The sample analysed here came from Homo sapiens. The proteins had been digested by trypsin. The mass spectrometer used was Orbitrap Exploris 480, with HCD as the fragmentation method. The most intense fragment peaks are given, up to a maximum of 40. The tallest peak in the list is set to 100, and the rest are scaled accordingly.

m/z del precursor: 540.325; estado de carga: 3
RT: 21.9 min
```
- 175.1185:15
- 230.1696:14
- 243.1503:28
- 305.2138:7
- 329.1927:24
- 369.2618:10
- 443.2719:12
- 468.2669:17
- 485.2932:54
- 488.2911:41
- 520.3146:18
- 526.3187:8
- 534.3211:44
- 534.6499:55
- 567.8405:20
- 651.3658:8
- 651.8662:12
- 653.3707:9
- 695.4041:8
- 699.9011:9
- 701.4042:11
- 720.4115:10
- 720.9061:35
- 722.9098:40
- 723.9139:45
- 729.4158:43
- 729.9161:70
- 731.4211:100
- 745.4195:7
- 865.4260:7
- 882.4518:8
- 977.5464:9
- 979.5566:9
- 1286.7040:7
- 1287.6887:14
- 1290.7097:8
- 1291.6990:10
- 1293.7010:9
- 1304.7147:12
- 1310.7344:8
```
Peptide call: [TMTpro]-K[TMTpro]GPAGDRGPR
Confidence: good, 90%
Mods: a TMTpro tag on the N-terminus and a TMTpro tag on K1; Formula: C57[13C]14H121N19[15N]4O19; Calculated monoisotopic mass: 1617.9560 Da; Share of listed intensity explained: 33%; Bond coverage: 4 of 9; Observed mass: 1617.953 Da
Labelled peaks:
534.6499 prec-NH3^3
485.2932 y4
534.3211 prec-H2O^3
243.1503 y4^2
329.1927 y3
567.8405 b6^2
468.2669 y4-NH3
175.1185 y1
369.2618 b1^2
882.4518 y9
865.4260 y9-NH3
305.2138 cleaved tag